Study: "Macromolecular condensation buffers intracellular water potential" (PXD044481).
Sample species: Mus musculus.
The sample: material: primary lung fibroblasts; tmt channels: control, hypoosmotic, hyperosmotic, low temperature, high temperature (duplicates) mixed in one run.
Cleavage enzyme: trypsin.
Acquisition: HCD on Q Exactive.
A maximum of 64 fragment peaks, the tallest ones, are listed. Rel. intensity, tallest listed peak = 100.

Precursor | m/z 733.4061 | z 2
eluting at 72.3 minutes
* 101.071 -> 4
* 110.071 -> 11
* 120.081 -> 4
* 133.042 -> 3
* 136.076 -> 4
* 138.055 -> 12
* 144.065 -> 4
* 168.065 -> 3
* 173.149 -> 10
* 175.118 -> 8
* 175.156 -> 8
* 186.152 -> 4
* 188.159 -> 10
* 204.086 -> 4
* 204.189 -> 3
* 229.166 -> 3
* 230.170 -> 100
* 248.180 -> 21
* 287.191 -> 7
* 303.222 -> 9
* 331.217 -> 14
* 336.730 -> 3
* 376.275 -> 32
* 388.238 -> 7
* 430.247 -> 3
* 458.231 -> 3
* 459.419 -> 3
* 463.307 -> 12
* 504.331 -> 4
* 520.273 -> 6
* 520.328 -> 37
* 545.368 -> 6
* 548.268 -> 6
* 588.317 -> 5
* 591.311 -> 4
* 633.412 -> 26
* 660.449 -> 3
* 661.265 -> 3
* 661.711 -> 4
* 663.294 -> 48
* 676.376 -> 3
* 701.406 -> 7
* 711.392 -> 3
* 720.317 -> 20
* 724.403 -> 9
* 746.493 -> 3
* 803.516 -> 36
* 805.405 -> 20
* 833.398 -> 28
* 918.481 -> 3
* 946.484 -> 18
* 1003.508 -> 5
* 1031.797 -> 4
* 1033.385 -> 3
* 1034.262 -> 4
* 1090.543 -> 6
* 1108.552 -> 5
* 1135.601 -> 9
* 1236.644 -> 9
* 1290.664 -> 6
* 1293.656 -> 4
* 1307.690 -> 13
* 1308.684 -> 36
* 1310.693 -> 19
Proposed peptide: [+229.1629]-TGC[+57.0215]DGIIGSK[+229.1629], 99%
Modifications: a TMT 6/10/11-plex tag on the N-terminus, carbamidomethylation on C3 and a TMT 6/10/11-plex tag on K10; Elemental formula: C56[13C]8H110N14[15N]2O20S; Monoisotopic mass: 1464.8012 Da; Mass error: -2.4 ppm; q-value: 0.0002; Protein: A disintegrin and metalloproteinase with thrombospondin motifs 5 (Adamts5, Q9R001); Species: Mus musculus; Order not fixed by the main ion series: none
Fragment assignments: {"imm. C(cam)": 133.042, "tag ion": 230.170, "a1": 303.222, "b1": 331.217, "y1": 376.275, "b2": 388.238, "y2": 463.307, "a3": 520.273, "y3": 520.328, "b3": 548.268, "y4": 633.412, "b4": 663.294, "b5": 720.317, "p-H2O^2": 724.403, "y5": 746.493, "y6": 803.516, "a6": 805.405, "b6": 833.398, "b7": 946.484, "b8": 1003.508, "b9": 1090.543, "y9": 1135.601}